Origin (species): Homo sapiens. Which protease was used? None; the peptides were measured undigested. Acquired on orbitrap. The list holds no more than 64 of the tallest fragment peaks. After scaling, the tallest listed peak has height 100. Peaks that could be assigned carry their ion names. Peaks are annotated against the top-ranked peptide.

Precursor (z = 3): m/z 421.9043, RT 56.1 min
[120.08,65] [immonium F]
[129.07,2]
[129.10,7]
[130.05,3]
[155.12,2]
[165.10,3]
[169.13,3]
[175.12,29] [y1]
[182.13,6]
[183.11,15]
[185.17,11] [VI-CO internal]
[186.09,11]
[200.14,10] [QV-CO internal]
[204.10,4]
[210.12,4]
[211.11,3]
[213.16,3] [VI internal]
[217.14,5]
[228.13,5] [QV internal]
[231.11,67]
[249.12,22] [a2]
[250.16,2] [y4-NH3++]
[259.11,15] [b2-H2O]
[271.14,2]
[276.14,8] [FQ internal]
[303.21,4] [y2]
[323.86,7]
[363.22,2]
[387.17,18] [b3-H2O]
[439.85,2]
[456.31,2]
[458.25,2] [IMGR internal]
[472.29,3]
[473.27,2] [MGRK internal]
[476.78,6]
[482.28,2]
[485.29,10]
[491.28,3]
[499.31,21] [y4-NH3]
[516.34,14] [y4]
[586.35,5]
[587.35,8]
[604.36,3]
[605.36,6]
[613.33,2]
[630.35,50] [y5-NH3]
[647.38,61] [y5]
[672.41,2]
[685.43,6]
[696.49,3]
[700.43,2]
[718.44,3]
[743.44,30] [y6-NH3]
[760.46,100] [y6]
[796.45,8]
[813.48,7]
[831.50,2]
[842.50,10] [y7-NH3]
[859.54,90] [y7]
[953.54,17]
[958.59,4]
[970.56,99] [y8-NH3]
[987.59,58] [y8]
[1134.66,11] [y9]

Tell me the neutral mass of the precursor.
Result 1262.691 Da; calc: (m/z − 1.00728) × 3.

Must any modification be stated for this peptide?
The answer is no.

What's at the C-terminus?
Residue: arginine (R).

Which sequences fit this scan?
EFQVIMGRKR
Confidence in the match: 99%
Close rivals: none close

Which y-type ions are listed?
y1, y2, y4, y5, y6, y7, y8 and y9.

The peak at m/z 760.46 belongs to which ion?
Identity of m/z 760.46: y6 - the last 6 residues (IMGRKR), charge 1+.

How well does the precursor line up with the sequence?
That is an error of -0.5 ppm, since the calculated m/z is 421.9045.